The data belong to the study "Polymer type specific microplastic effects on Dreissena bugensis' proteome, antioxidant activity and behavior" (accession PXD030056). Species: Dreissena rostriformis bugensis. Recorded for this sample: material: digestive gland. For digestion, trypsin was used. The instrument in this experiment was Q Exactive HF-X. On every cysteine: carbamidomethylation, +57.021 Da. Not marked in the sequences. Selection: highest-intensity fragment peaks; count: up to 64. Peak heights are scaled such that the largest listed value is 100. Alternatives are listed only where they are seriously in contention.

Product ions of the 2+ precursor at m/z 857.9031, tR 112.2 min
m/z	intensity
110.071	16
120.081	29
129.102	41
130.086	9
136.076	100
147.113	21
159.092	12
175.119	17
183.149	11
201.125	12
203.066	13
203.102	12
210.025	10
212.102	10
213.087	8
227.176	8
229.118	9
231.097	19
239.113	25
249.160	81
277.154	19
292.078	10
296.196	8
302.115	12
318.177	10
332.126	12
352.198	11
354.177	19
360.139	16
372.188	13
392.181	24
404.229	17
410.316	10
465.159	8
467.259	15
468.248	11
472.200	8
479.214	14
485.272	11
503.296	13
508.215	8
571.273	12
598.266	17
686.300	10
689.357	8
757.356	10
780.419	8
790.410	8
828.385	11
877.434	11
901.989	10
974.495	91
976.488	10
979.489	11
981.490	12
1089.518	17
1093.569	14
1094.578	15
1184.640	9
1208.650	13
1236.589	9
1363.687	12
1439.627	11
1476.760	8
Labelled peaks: y1 +K (147.113); y3 +WA (404.229); y4 +V (503.296); y6 +GE (689.357); y7 +T (790.410); y8 +S (877.434); y9 +P (974.495); y10 +D (1089.518); y11 +F (1236.589); b2 +YL (277.154); b3 +D (392.181); b4 +S (479.214); y1-H2O (129.102); y1-NH3 (130.086); y2-NH3 (201.125); a2 (249.160); int(DS) (203.066); int(DP) (213.087); int(LD) (229.118); int(DSFD) (465.159); int(PSTGE) (472.200); int(PSTGEV) (571.273); immonium F (120.081); immonium Y (136.076); immonium W (159.092)
Shortlist:
1. YLDSFDPSTGEVWAK, 0.99
Modifications: none
Theoretical neutral mass: 1713.7886 Da
Mass error: +1.8 ppm
Measured neutral mass: 1713.792 Da
Residues whose order the peaks leave open: Y1-L2, G10-E11, W13-A14